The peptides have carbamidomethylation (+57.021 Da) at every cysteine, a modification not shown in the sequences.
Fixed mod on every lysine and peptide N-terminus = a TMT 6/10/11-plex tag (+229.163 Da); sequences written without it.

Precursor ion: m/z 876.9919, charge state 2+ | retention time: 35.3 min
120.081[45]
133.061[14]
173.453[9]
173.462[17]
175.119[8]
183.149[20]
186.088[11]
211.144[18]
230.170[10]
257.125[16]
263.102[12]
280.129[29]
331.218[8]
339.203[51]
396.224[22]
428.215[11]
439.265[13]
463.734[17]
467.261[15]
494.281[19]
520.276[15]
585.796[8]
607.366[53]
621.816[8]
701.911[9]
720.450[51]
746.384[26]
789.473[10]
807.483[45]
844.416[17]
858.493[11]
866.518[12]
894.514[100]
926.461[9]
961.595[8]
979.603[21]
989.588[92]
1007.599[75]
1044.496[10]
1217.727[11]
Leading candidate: TYLISSIPLQGAFN
Confidence: very high
Mods: only the fixed ones
Elemental formula: C79[13C]4H130N17[15N]O23
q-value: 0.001
Source protein: Prolactin-inducible protein (PIP, P12273)
Fragment annotation: b6 894.514, b7-H2O 989.588, b7 1007.599, b3 607.366, int PLQ 339.203, b4 720.450, F immonium 120.081, b5 807.483, y2 280.129, y7 746.384, int PLQG 396.224, a7 979.603, int IP-CO 183.149, b2 494.281, int IP 211.144, int QGA 257.125, int PLQGA 467.261, y1 133.061, y2-NH3 263.102, a6 866.518, int QG 186.088, b9 1217.727, whole tag 230.170, b5-H2O 789.473, b1 331.218

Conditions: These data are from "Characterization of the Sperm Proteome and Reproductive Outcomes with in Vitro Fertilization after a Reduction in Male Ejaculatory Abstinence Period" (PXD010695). Material from Homo sapiens was analysed. Recorded for this sample: material: sperm from semen; clinical group: normal. The protease here was trypsin. The spectra come from Orbitrap Fusion, and fragmentation was by HCD.